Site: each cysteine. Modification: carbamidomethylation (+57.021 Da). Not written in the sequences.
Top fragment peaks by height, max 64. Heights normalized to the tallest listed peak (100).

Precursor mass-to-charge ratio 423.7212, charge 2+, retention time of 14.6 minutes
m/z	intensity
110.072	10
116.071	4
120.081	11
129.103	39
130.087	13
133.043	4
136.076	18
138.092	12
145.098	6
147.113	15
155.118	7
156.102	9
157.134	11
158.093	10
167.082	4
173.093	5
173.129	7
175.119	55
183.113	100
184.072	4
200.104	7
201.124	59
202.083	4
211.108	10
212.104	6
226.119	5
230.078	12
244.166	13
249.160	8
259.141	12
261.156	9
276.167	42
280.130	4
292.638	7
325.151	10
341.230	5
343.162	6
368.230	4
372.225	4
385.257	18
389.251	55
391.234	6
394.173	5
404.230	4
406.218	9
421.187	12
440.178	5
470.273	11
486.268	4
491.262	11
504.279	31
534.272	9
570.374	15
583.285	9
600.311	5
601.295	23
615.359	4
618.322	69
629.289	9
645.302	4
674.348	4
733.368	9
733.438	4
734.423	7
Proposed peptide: EVNDLTR (prob. 0.99)
Molecular formula: C34H59N11O14
Calculated monoisotopic mass: 845.4243 Da
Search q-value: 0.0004
Protein: Periplakin (Ppl, Q9R269)
Taxon: Mus musculus
Measured neutral mass: 845.428 Da
Order not fixed by the main ion series: E1-V2
Fragment matches:
110.072	10	?
116.071	4	?
120.081	11	?
129.103	39	?
130.087	13	?
133.043	4	?
136.076	18	?
138.092	12	?
145.098	6	?
147.113	15	?
155.118	7	?
156.102	9	?
157.134	11	?
158.093	10	y1-17
167.082	4	?
173.093	5	?
173.129	7	?
175.119	55	y1
183.113	100	?
184.072	4	?
200.104	7	?
201.124	59	a2
202.083	4	internal-ND-28
211.108	10	b2-18
212.104	6	?
226.119	5	?
230.078	12	internal-ND
244.166	13	?
249.160	8	?
259.141	12	y2-17
261.156	9	?
276.167	42	y2
280.130	4	?
292.638	7	?
325.151	10	b3-18
341.230	5	?
343.162	6	b3
368.230	4	?
372.225	4	y3-17
385.257	18	?
389.251	55	y3
391.234	6	?
394.173	5	?
404.230	4	?
406.218	9	?
421.187	12	?
440.178	5	b4-18
470.273	11	?
486.268	4	y4-18
491.262	11	?
504.279	31	y4
534.272	9	?
570.374	15	?
583.285	9	?
600.311	5	y5-18
601.295	23	y5-17
615.359	4	?
618.322	69	y5
629.289	9	?
645.302	4	?
674.348	4	?
733.368	9	?
733.438	4	?
734.423	7	?

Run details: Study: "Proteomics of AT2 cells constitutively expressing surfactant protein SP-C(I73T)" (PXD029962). Species of origin: Mus musculus. Conditions of this sample: strain: C57BL/6J; material: isolated lung alveolar type 2 cells; genotype: Sftpc I73T knock-in with Emc3 deletion in AT2 cells (I73T/CreERT;Emc3 flox/flox). The digestion used trypsin. Spectra were acquired by HCD fragmentation; the instrument was Q Exactive HF.